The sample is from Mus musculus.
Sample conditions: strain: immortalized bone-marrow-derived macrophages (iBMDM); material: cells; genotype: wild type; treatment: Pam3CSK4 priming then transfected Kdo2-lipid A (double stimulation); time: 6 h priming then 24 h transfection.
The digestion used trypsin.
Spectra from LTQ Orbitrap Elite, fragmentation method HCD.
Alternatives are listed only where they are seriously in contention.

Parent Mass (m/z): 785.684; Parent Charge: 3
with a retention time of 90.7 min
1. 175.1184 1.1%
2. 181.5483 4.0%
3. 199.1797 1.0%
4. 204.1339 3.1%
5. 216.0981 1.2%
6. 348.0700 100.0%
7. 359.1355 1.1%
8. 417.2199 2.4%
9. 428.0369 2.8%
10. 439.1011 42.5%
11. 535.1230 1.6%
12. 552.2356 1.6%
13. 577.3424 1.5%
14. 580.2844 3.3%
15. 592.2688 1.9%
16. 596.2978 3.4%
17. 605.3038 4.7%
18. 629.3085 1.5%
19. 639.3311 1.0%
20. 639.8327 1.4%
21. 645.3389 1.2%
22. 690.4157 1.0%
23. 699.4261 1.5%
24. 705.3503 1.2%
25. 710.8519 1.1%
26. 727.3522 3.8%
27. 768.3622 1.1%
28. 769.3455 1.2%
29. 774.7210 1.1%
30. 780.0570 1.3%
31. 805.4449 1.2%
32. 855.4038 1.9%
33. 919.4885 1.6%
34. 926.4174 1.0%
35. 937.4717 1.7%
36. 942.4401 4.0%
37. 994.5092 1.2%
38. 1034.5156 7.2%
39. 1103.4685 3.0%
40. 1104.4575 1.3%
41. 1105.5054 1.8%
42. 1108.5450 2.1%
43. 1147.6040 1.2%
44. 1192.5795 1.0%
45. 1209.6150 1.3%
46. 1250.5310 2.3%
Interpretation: RM(ox)DPLSEEEFYSQFYNQR
Assignment confidence: probable
Formula: C103H147N27O35S
Monoisotopic mass: 2354.0274 Da
Share of listed intensity explained: 12%
Cleavages seen: 9 of 17
Neutral mass: 2354.030 Da
Order not fixed by the main ion series: R1-L5, S6-E9, N16-Q17
Labelled peaks: {"942.4401": "y7", "727.3522": "y5", "580.2844": "y4", "1103.4685": "b9", "417.2199": "y3", "1250.5310": "b10", "855.4038": "y6", "1105.5054": "y8", "552.2356": "b9^2", "629.3085": "b5", "175.1184": "y1"}